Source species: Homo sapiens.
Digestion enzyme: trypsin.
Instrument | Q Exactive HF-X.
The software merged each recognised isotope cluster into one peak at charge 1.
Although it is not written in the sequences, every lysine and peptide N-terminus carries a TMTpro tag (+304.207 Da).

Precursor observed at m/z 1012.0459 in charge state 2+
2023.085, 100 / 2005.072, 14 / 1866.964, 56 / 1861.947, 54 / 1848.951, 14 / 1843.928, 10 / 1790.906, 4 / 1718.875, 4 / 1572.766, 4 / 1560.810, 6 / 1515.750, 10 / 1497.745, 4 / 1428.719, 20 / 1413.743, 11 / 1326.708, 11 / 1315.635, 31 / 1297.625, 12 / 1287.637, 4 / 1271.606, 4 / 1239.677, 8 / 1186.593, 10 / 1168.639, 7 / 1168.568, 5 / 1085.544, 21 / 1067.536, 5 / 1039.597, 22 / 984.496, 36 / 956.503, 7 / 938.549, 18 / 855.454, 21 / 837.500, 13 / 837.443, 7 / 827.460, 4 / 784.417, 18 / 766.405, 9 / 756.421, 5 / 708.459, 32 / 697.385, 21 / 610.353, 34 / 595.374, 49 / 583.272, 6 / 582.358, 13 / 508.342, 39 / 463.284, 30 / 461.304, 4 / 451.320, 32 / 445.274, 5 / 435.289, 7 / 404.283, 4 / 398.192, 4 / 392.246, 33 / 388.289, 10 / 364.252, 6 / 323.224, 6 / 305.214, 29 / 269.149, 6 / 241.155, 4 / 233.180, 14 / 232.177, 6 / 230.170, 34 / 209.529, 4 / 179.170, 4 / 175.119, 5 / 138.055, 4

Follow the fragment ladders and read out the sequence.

The precursor has m/z 1012.0459 and charge 2+, which gives a neutral mass of 2022.077 Da.

y series read C-terminus first; origin at water plus a proton (19.018):
y1 451.320: +432.302 = K(+304.21)
y2 508.342: +57.022 = G
y3 595.374: +87.032 = S
y4 708.459: +113.085 = L/I
y5 837.500: +129.041 = E
y6 938.549: +101.049 = T
y7 1039.597: +101.048 = T
y8 1168.639: +129.042 = E
y9 1239.677: +71.038 = A
y10 1326.708: +87.031 = S
y11 1413.743: +87.035 = S
y12 1560.810: +147.067 = F
End of the y ladder to MH+: 462.27 = a gap that may be A + S, or G + T, after taking off the terminal +304.21 (this step gives no order)

b series read N-terminus first; origin at a proton (1.007):
b1 392.246: +391.239 = S with the terminal +304.21
b2 463.284: +71.038 = A
b3 610.353: +147.069 = F
b4 697.385: +87.032 = S
b5 784.417: +87.032 = S
b6 855.454: +71.037 = A
b7 984.496: +129.042 = E
b8 1085.544: +101.048 = T
b9 1186.593: +101.049 = T
b10 1315.635: +129.042 = E
b11 1428.719: +113.084 = L/I
b12 1515.750: +87.031 = S
b13 1572.766: +57.016 = G
MH+ - H2O - last b ion: 432.31 = K(+304.21)

The matched peptide reads SAFSSAETTELSGK and has a calculated mass of 2022.077 Da. The mass differences alone cannot distinguish L from I.

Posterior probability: 99%
Peak labels: 451.320 = y1, 508.342 = y2, 595.374 = y3, 708.459 = y4, 837.500 = y5, 938.549 = y6, 1039.597 = y7, 1168.639 = y8, 1239.677 = y9, 1326.708 = y10, 1413.743 = y11, 1560.810 = y12, 392.246 = b1, 463.284 = b2, 610.353 = b3, 697.385 = b4, 784.417 = b5, 855.454 = b6, 984.496 = b7, 1085.544 = b8, 1186.593 = b9, 1315.635 = b10, 1428.719 = b11, 1515.750 = b12, 1572.766 = b13, 445.274 = b2-H2O, 766.405 = b5-H2O, 837.443 = b6-H2O, 1067.536 = b8-H2O, 1297.625 = b10-H2O, 1497.745 = b12-H2O, 364.252 = a1, 435.289 = a2, 582.358 = a3, 756.421 = a5, 827.460 = a6, 956.503 = a7, 1287.637 = a10, 2023.085 = prec, 305.214 = intact tag